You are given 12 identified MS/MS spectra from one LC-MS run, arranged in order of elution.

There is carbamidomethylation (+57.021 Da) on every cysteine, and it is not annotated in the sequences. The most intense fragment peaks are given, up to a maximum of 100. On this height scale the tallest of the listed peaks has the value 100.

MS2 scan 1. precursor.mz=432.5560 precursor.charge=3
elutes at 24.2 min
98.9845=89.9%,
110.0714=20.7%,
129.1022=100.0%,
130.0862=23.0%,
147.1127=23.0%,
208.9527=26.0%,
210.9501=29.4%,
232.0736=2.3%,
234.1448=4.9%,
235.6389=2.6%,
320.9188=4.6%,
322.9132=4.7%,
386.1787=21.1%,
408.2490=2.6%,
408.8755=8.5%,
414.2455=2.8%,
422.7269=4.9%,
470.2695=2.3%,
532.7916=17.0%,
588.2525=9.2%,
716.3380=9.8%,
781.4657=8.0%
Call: ACKEISHHVSK
Estimated confidence: highly likely
Mods: only the fixed ones | Formula: C54H90N18O17S | Calculated monoisotopic mass: 1294.6452 Da | Share of listed intensity explained: 49%
Labelled peaks: 110.0714 is immonium H | 129.1022 is y1-18 | 130.0862 is y1-17 | 147.1127 is y1 | 232.0736 is b2 | 234.1448 is y2 | 235.6389 is y4^2 | 408.8755 is y10^3 | 470.2695 is y4 | 532.7916 is y9^2

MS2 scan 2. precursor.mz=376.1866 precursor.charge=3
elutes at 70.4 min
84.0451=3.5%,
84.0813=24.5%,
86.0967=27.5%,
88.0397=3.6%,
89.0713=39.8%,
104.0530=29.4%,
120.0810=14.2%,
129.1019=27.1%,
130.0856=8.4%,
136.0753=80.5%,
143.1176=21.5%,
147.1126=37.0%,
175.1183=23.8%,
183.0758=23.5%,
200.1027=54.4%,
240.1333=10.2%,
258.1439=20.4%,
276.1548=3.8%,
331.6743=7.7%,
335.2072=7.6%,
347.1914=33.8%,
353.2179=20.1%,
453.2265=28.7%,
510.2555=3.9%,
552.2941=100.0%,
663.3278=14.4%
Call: EKLMDYAEK
Estimated confidence: almost certain
Mods: none | Formula: C49H79N11O17S | Calculated monoisotopic mass: 1125.5376 Da | Share of listed intensity explained: 50%
Labelled peaks: 84.0451 is immonium E-18 | 84.0813 is immonium K-17 | 86.0967 is immonium L/I | 88.0397 is immonium D | 104.0530 is immonium M | 129.1019 is y1-18 | 130.0856 is y1-17 | 136.0753 is immonium Y | 147.1126 is y1 | 240.1333 is b2-18 | 258.1439 is b2 | 276.1548 is y2 | 347.1914 is y3 | 353.2179 is b3-18 | 510.2555 is y4

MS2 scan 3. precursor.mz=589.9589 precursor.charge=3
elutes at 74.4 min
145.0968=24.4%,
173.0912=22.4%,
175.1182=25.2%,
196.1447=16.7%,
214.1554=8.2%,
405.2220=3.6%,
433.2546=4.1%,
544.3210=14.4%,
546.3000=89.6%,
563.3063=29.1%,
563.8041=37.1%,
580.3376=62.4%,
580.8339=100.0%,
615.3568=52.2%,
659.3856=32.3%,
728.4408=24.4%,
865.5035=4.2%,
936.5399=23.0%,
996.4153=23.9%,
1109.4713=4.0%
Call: TAEQQHGDEIIGSVQR
Estimated confidence: highly likely
Mods: none | Formula: C72H118N24O28 | Calculated monoisotopic mass: 1766.8547 Da | Share of listed intensity explained: 37%
Labelled peaks: 145.0968 is a2 | 173.0912 is b2 | 175.1182 is y1 | 546.3000 is y5 | 659.3856 is y6 | 996.4153 is b9 | 1109.4713 is b10

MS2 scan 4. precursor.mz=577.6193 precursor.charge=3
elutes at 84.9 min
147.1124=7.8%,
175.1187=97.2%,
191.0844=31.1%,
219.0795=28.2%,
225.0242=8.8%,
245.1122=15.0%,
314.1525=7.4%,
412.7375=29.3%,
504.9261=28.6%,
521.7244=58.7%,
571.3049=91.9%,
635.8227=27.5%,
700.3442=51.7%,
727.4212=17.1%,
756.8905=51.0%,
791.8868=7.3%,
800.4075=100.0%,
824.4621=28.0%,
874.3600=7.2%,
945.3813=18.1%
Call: MSLEEPGRLEEERR
Estimated confidence: highly likely
Mods: none | Formula: C70H119N23O26S | Calculated monoisotopic mass: 1729.8417 Da | Share of listed intensity explained: 73%
Labelled peaks: 175.1187 is y1 | 191.0844 is a2 | 219.0795 is b2 | 314.1525 is b3-18 | 504.9261 is y12^3 | 571.3049 is y9^2 | 635.8227 is y10^2 | 700.3442 is y11^2 | 756.8905 is y12^2 | 791.8868 is y13-17^2 | 800.4075 is y13^2

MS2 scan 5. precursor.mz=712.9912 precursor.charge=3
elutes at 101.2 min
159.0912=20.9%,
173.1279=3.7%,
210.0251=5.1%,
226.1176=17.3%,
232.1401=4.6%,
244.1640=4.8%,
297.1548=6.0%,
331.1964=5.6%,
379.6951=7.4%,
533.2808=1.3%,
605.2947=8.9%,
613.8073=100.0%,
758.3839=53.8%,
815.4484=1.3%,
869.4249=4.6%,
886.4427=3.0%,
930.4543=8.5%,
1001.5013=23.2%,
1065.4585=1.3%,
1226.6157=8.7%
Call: QEKGDYQESWQPQAMSPK
Estimated confidence: highly likely
Mods: none | Formula: C92H137N25O32S | Calculated monoisotopic mass: 2135.9582 Da | Share of listed intensity explained: 35%
Labelled peaks: 159.0912 is immonium W | 244.1640 is y2 | 297.1548 is int PQA | 331.1964 is y3 | 379.6951 is y7^2 | 758.3839 is y7 | 886.4427 is y8

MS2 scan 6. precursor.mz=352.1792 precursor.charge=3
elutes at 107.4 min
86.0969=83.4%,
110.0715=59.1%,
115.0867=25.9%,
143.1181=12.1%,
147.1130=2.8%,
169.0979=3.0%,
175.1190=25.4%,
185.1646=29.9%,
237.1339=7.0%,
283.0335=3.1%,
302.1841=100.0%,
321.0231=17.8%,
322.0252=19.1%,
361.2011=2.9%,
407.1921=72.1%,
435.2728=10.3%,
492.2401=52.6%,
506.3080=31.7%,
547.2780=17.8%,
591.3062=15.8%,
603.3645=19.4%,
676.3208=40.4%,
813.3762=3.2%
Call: AAVHEWWR
Estimated confidence: almost certain
Mods: none | Formula: C50H67N15O11 | Calculated monoisotopic mass: 1053.5144 Da | Share of listed intensity explained: 47%
Labelled peaks: 110.0715 is immonium H | 115.0867 is a2 | 175.1190 is y1 | 237.1339 is int VH | 361.2011 is y2 | 407.1921 is y5^2 | 492.2401 is y7^2 | 547.2780 is y3 | 676.3208 is y4 | 813.3762 is y5

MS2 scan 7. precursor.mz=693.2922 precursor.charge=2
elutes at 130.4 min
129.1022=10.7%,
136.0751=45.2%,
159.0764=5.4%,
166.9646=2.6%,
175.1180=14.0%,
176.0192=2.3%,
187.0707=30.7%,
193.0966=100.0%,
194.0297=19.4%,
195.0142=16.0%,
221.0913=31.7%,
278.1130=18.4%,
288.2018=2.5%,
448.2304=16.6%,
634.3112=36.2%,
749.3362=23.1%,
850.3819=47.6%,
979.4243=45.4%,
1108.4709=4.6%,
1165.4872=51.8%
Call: GYGEETDWCLR
Estimated confidence: almost certain
Mods: only the fixed ones | Formula: C59H84N16O21S | Calculated monoisotopic mass: 1384.5718 Da | Share of listed intensity explained: 90%
Labelled peaks: 136.0751 is immonium Y | 159.0764 is int GE-28 | 175.1180 is y1 | 187.0707 is int GE | 193.0966 is a2 | 221.0913 is b2 | 278.1130 is b3 | 288.2018 is y2 | 448.2304 is y3 | 634.3112 is y4 | 749.3362 is y5 | 850.3819 is y6 | 979.4243 is y7 | 1108.4709 is y8 | 1165.4872 is y9

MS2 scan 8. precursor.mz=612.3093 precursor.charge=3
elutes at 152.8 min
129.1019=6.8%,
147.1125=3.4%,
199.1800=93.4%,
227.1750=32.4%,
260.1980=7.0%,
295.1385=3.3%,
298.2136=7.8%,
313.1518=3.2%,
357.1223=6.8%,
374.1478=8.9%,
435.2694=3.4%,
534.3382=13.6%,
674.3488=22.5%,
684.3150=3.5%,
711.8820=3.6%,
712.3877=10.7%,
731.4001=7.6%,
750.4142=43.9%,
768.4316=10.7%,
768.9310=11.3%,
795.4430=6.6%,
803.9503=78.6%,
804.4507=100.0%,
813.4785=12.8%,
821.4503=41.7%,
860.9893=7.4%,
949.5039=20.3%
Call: QNMISQPSQASEVIFR
Estimated confidence: highly likely
Mods: none | Formula: C78H127N23O26S | Calculated monoisotopic mass: 1833.9043 Da | Share of listed intensity explained: 26%
Labelled peaks: 295.1385 is int SQP-18 | 313.1518 is int SQP | 357.1223 is b3-17 | 374.1478 is b3 | 435.2694 is y3 | 534.3382 is y4 | 684.3150 is b6-18 | 750.4142 is y6 | 821.4503 is y7 | 949.5039 is y8

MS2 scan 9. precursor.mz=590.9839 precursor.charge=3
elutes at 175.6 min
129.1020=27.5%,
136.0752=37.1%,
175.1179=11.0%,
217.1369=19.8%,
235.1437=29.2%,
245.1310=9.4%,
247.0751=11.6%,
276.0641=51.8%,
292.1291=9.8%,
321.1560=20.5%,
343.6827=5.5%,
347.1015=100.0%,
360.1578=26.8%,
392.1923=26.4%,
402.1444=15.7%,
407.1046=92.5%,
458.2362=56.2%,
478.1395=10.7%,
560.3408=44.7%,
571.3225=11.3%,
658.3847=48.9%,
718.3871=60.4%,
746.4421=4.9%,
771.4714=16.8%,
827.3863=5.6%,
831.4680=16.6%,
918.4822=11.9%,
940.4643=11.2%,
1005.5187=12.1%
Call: SEGKGPGDVLIFLPGER
Estimated confidence: highly likely
Mods: none | Formula: C79H127N21O25 | Calculated monoisotopic mass: 1769.9312 Da | Share of listed intensity explained: 21%
Labelled peaks: 175.1179 is y1 | 458.2362 is y4 | 571.3225 is y5 | 718.3871 is y6 | 827.3863 is b9 | 831.4680 is y7 | 940.4643 is b10

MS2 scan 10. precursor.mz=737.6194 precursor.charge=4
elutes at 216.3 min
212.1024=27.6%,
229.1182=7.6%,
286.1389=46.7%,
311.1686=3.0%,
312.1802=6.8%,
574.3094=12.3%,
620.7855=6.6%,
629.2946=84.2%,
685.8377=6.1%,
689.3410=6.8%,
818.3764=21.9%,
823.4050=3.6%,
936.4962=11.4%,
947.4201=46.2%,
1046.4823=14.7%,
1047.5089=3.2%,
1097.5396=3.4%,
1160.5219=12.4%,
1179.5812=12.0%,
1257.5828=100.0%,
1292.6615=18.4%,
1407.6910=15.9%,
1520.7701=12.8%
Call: GLDIDQLPHVVNFELPNVEEDYVHR
Estimated confidence: highly likely
Mods: none | Formula: C132H199N35O42 | Calculated monoisotopic mass: 2946.4512 Da | Share of listed intensity explained: 83%
Labelled peaks: 212.1024 is int PN | 229.1182 is int LD | 286.1389 is b3 | 311.1686 is int PNV | 312.1802 is y2 | 574.3094 is y4 | 620.7855 is y10-17^2 | 629.2946 is y10^2 | 685.8377 is y11^2 | 689.3410 is y5 | 818.3764 is y6 | 947.4201 is y7 | 1046.4823 is y8 | 1160.5219 is y9 | 1257.5828 is y10

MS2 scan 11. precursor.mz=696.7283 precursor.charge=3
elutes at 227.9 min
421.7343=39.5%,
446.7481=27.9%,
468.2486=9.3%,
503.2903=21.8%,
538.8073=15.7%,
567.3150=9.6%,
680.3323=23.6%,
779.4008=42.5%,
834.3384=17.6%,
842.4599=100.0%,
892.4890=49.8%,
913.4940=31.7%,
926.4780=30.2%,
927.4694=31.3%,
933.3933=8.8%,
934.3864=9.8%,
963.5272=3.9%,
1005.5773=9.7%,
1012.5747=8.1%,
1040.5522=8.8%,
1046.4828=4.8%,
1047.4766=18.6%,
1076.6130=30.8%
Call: GLGHTLAELLAVAPAAEVVEK
Estimated confidence: highly likely
Mods: none | Formula: C94H158N24O29 | Calculated monoisotopic mass: 2087.1627 Da | Share of listed intensity explained: 72%
Labelled peaks: 421.7343 is y8^2 | 446.7481 is b9^2 | 468.2486 is int PAAEV | 503.2903 is b10^2 | 538.8073 is b11^2 | 567.3150 is int PAAEVV | 779.4008 is b8 | 842.4599 is y8 | 892.4890 is b9 | 913.4940 is y9 | 1005.5773 is b10 | 1012.5747 is y10 | 1076.6130 is b11

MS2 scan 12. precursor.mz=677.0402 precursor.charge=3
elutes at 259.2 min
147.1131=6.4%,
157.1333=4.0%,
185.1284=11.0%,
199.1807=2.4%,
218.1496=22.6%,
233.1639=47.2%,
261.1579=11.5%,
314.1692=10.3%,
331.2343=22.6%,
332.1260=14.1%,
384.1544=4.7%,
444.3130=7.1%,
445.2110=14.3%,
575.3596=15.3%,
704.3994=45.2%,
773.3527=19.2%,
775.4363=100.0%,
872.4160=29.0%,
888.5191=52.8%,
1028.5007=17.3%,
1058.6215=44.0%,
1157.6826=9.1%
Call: FIEGYYVVGLLAEMLLAK
Estimated confidence: almost certain
Mods: none | Formula: C98H153N19O25S | Calculated monoisotopic mass: 2028.1006 Da | Share of listed intensity explained: 100%
Labelled peaks: 147.1131 is y1 | 157.1333 is int LA-28 | 185.1284 is int LA | 218.1496 is y2 | 233.1639 is a2 | 261.1579 is b2 | 314.1692 is int LAE | 331.2343 is y3 | 332.1260 is int AEM | 384.1544 is int GYY | 444.3130 is y4 | 445.2110 is int LAEM | 575.3596 is y5 | 704.3994 is y6 | 773.3527 is b6 | 775.4363 is y7 | 872.4160 is b7 | 888.5191 is y8 | 1028.5007 is b9 | 1058.6215 is y10 | 1157.6826 is y11

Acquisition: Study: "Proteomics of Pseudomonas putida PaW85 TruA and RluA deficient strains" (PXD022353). Biological source: Pseudomonas putida KT2440. The study asks how loss of the tRNA pseudouridine synthases TruA or RluA changes the proteome of Pseudomonas putida, in relation to an elevated mutation frequency. Wild-type, truA deletion and rluA deletion strains were grown in three independent cultures each to mid-log phase and compared by label-free whole-cell proteomics. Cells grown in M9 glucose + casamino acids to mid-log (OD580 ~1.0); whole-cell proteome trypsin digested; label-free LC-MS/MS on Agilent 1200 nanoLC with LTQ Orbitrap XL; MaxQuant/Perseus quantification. Recorded for this sample: strain: PaW85 (KT2440 isogenic); material: whole cells; genotype: rluA deletion; medium: M9 glucose + casamino acids; time: mid-log phase. The digesting enzyme was trypsin. The instrument used was LTQ Orbitrap XL.